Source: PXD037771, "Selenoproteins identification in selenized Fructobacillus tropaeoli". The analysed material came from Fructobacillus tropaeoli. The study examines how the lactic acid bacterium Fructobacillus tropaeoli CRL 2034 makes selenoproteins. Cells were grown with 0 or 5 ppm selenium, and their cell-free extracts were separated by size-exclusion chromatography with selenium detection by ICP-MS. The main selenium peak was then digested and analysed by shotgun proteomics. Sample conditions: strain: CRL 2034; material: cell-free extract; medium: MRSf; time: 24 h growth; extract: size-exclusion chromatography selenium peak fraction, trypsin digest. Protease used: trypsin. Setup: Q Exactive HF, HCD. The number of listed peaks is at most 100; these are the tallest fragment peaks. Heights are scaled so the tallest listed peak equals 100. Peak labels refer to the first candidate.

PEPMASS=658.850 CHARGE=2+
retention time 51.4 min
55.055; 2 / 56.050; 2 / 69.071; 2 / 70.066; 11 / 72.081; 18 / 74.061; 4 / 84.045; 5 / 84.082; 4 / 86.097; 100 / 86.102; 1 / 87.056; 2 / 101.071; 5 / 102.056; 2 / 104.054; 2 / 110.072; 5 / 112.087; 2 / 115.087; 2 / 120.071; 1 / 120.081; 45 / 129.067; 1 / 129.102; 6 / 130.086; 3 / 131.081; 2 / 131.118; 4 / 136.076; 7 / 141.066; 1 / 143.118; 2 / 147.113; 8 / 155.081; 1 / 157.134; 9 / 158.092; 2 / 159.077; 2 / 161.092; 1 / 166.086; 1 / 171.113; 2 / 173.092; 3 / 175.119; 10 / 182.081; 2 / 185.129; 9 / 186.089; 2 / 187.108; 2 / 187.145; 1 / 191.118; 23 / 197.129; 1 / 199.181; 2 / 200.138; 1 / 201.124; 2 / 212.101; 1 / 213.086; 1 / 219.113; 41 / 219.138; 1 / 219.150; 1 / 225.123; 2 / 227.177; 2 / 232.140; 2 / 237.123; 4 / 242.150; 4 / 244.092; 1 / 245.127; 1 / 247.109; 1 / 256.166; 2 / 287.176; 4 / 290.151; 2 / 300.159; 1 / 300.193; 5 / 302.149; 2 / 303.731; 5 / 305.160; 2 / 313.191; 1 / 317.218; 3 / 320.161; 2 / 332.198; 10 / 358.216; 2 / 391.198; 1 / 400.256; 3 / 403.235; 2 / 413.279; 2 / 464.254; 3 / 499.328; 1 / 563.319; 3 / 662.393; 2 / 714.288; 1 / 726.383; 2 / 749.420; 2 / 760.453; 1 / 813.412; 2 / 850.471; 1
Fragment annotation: 147.113 = y1 +K; 317.218 = y3 +GI; 464.254 = y4 +M(ox); 563.319 = y5 +V; 726.383 = y6 +Y; 813.412 = y7 +S; 219.113 = b2 +FA; 332.198 = b3 +I; 403.235 = b4 +A; 129.102 = y1-18; 130.086 = y1-17; 300.193 = y3-17; 400.256 = y4-64; 499.328 = y5-64; 749.420 = y7-64; 850.471 = y8-64; 191.118 = a2; 143.118 = internal GI-28; 155.081 = internal AT-18; 157.134 = internal AI-28; 171.113 = internal GI; 173.092 = internal AT; 185.129 = internal AI; 247.109 = internal VM(ox); 256.166 = internal AIA; 72.081 = imm. V; 74.061 = imm. T; 84.082 = imm. K-17; 86.097 = imm. L/I; 104.054 = imm. M; 120.081 = imm. F; 136.076 = imm. Y
Peptide call: FAIATSYVM(ox)GIK (0.99)
Modifications: oxidation on M9
Formula: C61H97N13O17S
Matched intensity: 72%
Measured neutral mass: 1315.685 Da